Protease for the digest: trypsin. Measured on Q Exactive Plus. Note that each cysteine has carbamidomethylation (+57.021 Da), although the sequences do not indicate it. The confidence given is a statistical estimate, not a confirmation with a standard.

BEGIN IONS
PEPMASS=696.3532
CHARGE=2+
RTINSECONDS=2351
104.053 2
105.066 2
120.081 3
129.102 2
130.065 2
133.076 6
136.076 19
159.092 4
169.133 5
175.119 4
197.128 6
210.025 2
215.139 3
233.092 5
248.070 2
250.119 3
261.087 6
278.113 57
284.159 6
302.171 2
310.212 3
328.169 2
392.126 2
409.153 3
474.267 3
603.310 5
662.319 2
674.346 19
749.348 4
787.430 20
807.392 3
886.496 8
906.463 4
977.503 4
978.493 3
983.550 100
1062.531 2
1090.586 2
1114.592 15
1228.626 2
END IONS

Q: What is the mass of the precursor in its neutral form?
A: Taking the proton mass 1.00728 off the m/z and then multiplying by 2 gives 1390.692 Da.

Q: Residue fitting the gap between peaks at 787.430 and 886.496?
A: Here the gap is 99.066, a match for valine (V) with its residue mass of 99.068.

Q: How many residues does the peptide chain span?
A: It has 12 residues.

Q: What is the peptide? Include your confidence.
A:
1) YNMPVIAEAVER (prob. 99%)

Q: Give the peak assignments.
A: M immonium at 104.053 | Y immonium at 136.076 | internal PV-CO at 169.133 | y1 at 175.119 | internal PV at 197.128 | a2 at 250.119 | b2-NH3 at 261.087 | b2 at 278.113 | internal PVI at 310.212 | internal MPV at 328.169 | b3-NH3 at 392.126 | b3 at 409.153 | y4 at 474.267 | y5 at 603.310 | y6 at 674.346 | y7 at 787.430 | y8 at 886.496 | y9 at 983.550 | y10 at 1114.592 | y11 at 1228.626

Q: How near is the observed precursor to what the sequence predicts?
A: Calculated m/z 696.3530 implies an error of +0.3 ppm.

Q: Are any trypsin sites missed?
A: Count: 0.

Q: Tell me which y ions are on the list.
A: y1, y4, y5, y6, y7, y8, y9, y10 and y11.

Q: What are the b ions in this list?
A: b2 and b3.